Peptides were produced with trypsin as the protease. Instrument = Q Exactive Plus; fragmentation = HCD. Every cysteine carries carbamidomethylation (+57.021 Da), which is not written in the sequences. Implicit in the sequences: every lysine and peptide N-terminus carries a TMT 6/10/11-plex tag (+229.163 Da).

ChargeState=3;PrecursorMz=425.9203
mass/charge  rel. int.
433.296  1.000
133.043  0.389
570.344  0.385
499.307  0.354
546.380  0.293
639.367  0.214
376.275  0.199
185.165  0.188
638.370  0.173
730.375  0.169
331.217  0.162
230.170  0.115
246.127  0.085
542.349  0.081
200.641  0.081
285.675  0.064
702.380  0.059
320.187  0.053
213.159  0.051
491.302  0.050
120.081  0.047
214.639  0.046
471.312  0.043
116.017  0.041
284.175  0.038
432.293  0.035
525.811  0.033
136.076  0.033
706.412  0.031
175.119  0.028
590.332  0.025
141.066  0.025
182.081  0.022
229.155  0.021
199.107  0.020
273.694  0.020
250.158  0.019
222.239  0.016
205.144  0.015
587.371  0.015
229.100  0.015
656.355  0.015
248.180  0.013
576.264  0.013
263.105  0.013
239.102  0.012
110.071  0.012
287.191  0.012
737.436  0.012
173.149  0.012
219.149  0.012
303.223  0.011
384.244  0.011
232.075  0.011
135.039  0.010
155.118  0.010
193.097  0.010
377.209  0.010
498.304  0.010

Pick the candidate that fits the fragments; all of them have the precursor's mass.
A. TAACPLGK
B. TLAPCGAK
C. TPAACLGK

Option: C; peptide: TPAACLGK. b and y ions matched in the spectrum: 6 for A, 2 for B and 9 for C.

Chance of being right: 0.99
Labelled peaks: {"133.043": "C(cam) immonium", "230.170": "tag ion", "232.075": "internal AC", "273.694": "y3^2+", "303.223": "a1", "331.217": "b1", "376.275": "y1", "433.296": "y2", "471.312": "a3", "499.307": "b3", "542.349": "a4", "546.380": "y3", "570.344": "b4", "702.380": "a5", "706.412": "y4", "730.375": "b5"}